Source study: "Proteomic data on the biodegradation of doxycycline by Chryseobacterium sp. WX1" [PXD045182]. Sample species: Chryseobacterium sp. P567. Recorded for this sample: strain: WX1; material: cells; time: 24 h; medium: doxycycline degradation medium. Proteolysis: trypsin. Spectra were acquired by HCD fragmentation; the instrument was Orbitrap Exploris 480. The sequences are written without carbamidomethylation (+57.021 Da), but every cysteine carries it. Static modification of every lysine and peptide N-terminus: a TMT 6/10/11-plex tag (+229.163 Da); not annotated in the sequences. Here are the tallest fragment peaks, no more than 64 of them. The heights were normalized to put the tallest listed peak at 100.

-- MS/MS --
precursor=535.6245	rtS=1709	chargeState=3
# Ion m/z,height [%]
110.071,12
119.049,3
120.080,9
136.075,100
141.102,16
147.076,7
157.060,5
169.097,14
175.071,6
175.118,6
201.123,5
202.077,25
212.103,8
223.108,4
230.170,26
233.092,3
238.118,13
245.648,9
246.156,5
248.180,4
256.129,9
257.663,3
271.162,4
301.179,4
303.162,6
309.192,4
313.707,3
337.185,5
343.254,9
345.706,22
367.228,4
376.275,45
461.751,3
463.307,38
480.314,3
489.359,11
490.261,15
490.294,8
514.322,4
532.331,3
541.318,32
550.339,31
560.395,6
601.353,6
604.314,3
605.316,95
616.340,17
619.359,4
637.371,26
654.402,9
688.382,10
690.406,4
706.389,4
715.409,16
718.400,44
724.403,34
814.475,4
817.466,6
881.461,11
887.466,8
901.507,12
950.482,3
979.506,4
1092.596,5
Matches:
1. LM[+15.9949]DIYSSSSK (confidence 0.99)
PTMs: oxidation on M2 | Calculated monoisotopic mass: 1603.8533 Da | Precursor error: -1.0 ppm | Share of listed intensity explained: 64% | From protein: Small ribosomal subunit protein uS10 (rpsJ, A0A0N0ZUR8) | Location: 72-81 | Precursor neutral mass: 1603.852 Da | Residues the ladder does not order: none
Annotated peaks: {"immonium Y": 136.075, "b3": 605.316, "y1": 376.275, "b4": 718.400, "y2": 463.307, "y5": 724.403, "b3-CH4SO": 541.318, "y3": 550.339, "tag ion": 230.170, "y4": 637.371, "b5": 881.461, "b4-CH4SO": 654.402, "b1": 343.254, "y6": 887.466, "b2": 490.294, "internal-SS-CO": 147.076, "b5-CH4SO": 817.466, "internal-SS": 175.071, "internal-SS-H2O": 157.060, "a4": 690.406, "y5-H2O": 706.389, "y4-H2O": 619.359, "b6-H2O": 950.482, "y3-H2O": 532.331}